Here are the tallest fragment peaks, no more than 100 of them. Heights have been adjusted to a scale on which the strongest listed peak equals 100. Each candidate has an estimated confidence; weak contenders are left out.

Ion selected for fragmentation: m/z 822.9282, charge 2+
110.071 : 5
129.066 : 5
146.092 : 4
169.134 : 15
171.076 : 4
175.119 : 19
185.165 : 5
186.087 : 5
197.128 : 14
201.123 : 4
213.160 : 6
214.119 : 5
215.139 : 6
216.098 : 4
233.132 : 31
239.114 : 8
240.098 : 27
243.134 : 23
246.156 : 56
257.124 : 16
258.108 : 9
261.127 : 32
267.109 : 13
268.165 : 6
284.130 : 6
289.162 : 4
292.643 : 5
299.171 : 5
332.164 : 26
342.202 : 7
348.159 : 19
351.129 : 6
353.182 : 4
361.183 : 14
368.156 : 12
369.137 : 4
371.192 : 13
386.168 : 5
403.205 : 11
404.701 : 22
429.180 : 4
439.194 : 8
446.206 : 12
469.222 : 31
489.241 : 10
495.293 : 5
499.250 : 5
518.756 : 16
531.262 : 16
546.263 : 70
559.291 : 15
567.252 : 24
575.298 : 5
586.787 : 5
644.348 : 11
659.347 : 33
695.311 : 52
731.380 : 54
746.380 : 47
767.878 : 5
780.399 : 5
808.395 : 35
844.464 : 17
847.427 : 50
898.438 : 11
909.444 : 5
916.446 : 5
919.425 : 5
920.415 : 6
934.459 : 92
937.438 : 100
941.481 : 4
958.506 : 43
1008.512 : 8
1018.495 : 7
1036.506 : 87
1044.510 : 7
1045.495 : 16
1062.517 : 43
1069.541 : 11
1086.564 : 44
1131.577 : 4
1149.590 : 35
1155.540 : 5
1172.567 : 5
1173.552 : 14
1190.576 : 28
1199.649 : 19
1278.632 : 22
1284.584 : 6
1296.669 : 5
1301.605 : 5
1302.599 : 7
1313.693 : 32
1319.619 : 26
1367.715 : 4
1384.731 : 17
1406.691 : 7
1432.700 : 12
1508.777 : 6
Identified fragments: y1 175.12 | y2 289.16 | y3 403.21 | y4 531.26 | y5 644.35 | y6 731.38 | y7 844.46 | y8 958.51 | y9 1086.56 | y10 1199.65 | y11 1313.69 | y12 1384.73 | b2 261.13 | b3 332.16 | b4 446.21 | b5 559.29 | y8-NH3 941.48 | y9-NH3 1069.54 | y11-NH3 1296.67 | y12-NH3 1367.72 | b2-CH4SO 197.13 | b3-CH4SO 268.17 | b4-NH3 429.18 | b5-CH4SO 495.29 | a2 233.13 | int. LAN 299.17
Peptide candidates:
#1 M[Oxidation]LANLQNISLQNNR | confident, 99%
Mods: oxidation on M1; Chemical formula: C67H117N23O23S; Precursor error: +0.3 ppm; Share of listed intensity explained: 26%; Protein: Leucine-rich repeat-containing protein 15 (LRRC15, Q8TF66); Protein positions: 363-376; Observed mass: 1643.842 Da

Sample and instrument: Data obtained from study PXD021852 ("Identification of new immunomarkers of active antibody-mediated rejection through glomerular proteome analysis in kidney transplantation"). The sample is from Homo sapiens. Conditions of this sample: material: laser-microdissected glomeruli from FFPE kidney allograft biopsy. Digested with trypsin. The instrument used was Orbitrap Fusion Lumos.